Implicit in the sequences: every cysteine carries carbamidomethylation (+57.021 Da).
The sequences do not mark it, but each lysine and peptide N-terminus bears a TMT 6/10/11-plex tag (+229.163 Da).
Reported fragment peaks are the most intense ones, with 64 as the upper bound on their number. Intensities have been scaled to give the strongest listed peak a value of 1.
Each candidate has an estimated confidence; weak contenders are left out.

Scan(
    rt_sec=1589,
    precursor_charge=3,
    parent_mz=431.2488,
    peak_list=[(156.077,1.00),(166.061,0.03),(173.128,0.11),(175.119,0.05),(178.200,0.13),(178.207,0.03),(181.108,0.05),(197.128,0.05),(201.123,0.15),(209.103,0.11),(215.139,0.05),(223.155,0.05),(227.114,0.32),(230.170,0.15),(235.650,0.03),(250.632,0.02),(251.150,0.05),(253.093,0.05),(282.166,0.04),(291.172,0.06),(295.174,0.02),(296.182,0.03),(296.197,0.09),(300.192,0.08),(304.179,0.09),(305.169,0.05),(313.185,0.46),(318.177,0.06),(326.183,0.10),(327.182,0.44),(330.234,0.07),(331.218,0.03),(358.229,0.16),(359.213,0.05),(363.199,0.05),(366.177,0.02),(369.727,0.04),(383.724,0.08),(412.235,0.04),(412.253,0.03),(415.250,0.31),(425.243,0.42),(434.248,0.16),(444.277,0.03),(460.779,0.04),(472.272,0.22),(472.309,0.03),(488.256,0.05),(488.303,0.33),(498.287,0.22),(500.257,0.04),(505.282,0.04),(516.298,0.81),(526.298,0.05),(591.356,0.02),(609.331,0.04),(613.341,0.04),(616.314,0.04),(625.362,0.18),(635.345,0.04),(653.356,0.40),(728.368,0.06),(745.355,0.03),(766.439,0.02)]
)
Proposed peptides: {"QGTHITVVAH": "firm, 99%"}
Modifications: only the fixed ones | Chemical formula: C54[13C]4H95N16[15N]O16 | Mass error: -0.1 ppm | Backbone bonds with an ion: 9 of 9 | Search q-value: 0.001 | Taxon: Mus musculus | Specificity: one end was not made by the enzyme
Peaks accounted for:
- 156.08: y1
- 173.13: internal-TV-CO
- 197.13: internal-IT-H2O
- 201.12: internal-TV
- 209.10: y2-H2O
- 215.14: internal-IT
- 223.16: internal-HI-CO
- 227.11: y2
- 230.17: intact tag
- 251.15: internal-HI
- 300.19: internal-TVV
- 318.18: b4-H2O^2
- 326.18: y3
- 327.18: b4^2
- 330.23: a1
- 358.23: b1
- 383.72: b5^2
- 415.25: b2
- 434.25: b6^2
- 488.30: a3
- 498.29: b3-H2O
- 516.30: b3
- 526.30: y5
- 625.36: a4
- 635.35: b4-H2O
- 653.36: b4
- 766.44: b5

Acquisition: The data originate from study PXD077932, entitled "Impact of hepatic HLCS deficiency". The biological material was derived from Mus musculus. Liver lysed in 8 M urea/TEAB, digested with LysC and trypsin, TMT 10-plex labelled, basic pH reverse-phase fractionation into 24 fractions, each run 2 h on Easy nLC 1200 with Orbitrap Fusion Lumos, HCD MS2. Recorded for this sample: run type: fraction series; material: liver; genotype: Hlcs floxed; time: 24 h fasted; tmt mix: eGFP-injected control and iCre-injected Hlcs liver knockout; fraction: 18. Digestion was done with trypsin. Instrument used: Orbitrap Fusion Lumos. Fragmentation used: HCD.